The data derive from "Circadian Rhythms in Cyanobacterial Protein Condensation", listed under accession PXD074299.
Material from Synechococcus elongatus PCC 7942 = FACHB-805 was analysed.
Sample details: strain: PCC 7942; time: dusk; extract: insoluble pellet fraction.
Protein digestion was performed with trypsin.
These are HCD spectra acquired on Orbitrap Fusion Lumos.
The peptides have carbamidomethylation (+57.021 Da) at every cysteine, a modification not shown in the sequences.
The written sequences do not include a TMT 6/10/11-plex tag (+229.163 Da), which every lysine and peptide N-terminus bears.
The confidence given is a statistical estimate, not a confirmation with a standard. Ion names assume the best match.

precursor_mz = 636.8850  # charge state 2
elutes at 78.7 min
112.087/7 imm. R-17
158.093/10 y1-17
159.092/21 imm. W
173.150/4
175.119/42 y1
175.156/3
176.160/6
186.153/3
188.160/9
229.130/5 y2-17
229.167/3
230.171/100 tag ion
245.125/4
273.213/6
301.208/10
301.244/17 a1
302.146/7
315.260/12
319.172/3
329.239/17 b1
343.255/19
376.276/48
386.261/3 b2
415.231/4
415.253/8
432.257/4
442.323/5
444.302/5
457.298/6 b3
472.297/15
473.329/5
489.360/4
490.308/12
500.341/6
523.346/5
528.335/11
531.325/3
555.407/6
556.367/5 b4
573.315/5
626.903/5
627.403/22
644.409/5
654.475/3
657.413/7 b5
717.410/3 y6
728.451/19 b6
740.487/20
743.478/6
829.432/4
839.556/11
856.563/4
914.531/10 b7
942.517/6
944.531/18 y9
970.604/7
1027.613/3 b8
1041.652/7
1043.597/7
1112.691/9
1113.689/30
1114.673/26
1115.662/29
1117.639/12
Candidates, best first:
#1 VGAVTAWIAR (99%)
PTMs: only the fixed ones
Elemental formula: C56[13C]4H98N15[15N]O14
Explained intensity: 40%
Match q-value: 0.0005
Observed mass: 1271.755 Da
Likely co-fragmented peptide: ANLVLVLGSR, 2+, precursor 635.91. Ions: 319.172: y3, 415.253: b2, 432.257: y4, 528.335: b3, 531.325: y5, 627.403: b4, 644.409: y6, 740.487: b5, 743.478: y7, 839.556: b6, 856.563: y8, 970.604: y9